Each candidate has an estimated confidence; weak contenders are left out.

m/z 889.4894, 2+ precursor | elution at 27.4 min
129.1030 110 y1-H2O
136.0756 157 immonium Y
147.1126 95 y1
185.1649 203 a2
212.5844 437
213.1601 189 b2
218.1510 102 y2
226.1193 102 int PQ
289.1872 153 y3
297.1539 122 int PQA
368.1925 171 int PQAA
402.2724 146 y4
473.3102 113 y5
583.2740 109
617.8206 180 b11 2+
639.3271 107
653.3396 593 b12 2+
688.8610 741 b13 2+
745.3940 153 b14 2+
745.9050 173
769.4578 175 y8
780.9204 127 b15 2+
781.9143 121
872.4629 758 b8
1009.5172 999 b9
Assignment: VIYPGRADHPQAALAAK [99%]
Modified residues: none
Molecular formula: C80H128N24O22
Precursor mass error: +0.4 ppm
Matched intensity: 85%
Observed mass: 1776.964 Da

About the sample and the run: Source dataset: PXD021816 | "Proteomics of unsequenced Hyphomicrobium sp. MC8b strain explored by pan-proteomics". Material from Hyphomicrobium sp. MC8b was analysed. Digestion enzyme: trypsin. The instrument in this experiment was Q Exactive HF.